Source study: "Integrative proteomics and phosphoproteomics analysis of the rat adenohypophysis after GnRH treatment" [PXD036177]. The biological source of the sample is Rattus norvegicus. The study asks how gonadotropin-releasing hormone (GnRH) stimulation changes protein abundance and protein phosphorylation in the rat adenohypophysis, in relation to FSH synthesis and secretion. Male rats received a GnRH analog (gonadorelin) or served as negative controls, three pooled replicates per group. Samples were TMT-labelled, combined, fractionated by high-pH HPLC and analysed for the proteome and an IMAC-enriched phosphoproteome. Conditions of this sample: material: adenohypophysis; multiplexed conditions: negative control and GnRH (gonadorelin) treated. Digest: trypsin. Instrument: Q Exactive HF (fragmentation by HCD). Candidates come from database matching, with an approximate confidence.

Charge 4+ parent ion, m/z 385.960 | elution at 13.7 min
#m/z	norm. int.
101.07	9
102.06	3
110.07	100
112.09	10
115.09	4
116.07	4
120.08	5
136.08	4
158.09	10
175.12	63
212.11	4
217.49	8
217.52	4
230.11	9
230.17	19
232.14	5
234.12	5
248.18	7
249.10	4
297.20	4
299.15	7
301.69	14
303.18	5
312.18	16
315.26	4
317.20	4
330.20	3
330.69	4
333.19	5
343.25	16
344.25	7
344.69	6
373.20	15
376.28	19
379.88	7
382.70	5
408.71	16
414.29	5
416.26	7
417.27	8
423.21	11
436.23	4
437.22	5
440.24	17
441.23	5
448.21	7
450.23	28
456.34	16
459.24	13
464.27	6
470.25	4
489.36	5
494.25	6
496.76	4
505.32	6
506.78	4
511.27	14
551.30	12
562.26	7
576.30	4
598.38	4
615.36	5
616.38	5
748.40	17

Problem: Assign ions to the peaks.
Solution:
101.07	Imm-Q
110.07	Imm-H
112.09	Imm-R-NH3
120.08	Imm-F
158.09	y1-NH3
175.12	y1
212.11	y3-NH3++
230.11	internal-GAT
230.17	intact tag
312.18	y2
317.20	b1
344.69	b4++
373.20	b5++
408.71	b6++
423.21	y3-NH3
440.24	y3
450.23	b7-H2O++
459.24	b7++
464.27	b2
494.25	y4-NH3
506.78	b8-H2O++
511.27	y4
551.30	b3

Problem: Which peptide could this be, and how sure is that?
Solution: (tmt)-SFSHGATLAQHR
Probability correct: 0.99

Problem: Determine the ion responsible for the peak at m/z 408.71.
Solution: At m/z 408.71 the ion is b6++, which denotes the first 6 residues (SFSHGA), charge 2+.

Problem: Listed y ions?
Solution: y1, y2, y3 and y4.